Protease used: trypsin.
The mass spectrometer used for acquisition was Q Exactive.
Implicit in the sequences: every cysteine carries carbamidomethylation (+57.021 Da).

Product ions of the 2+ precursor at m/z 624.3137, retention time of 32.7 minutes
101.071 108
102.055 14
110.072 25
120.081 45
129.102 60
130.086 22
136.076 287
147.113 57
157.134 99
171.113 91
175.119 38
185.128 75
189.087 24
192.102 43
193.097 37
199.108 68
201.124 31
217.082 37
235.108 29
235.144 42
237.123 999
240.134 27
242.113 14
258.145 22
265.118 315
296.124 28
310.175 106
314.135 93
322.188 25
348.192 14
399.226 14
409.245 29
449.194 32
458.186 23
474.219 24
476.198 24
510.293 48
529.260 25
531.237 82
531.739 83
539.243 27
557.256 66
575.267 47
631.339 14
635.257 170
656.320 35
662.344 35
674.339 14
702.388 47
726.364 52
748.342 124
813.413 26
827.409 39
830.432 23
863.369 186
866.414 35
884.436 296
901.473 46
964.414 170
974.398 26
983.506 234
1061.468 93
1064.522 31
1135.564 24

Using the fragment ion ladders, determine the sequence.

The precursor's neutral mass is 1246.613 Da, given m/z 624.3137 and charge 2+.

The y series goes from the C-terminus, and its starting value is water plus a proton (19.018):
y1 147.113: +128.095 = K
y2 310.175: +163.062 = Y
y3 409.245: +99.070 = V
y4 510.293: +101.048 = T
y6 726.364: +216.071 = a gap, perhaps D + T, or E + S
y7 827.409: +101.045 = T
y8 884.436: +57.027 = G
y9 983.506: +99.070 = V
Whole peptide (MH+) minus the last y ion: 264.11 = a gap, perhaps T + Y

The steps fix [264.11]VGT[216.071]TVYK, where a mass stands for residues that they leave open.

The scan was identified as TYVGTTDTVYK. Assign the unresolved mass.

264.11: TY, 264.111 by calculation
216.071: TD, 216.075 by calculation
Whole peptide: calculated 1246.608 Da, measured 1246.613.

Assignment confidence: 99%
Peak annotations: {"147.113": "y1+", "310.175": "y2+", "409.245": "y3+", "510.293": "y4+", "726.364": "y6+", "827.409": "y7+", "884.436": "y8+", "983.506": "y9+", "265.118": "b2+", "129.102": "y1-H2O+", "130.086": "y1-NH3+", "237.123": "a2+", "189.087": "int(TD-CO)", "201.124": "int(TV)", "217.082": "int(TD)", "240.134": "int(VGT-H2O)", "258.145": "int(VGT)", "136.076": "immonium Y"}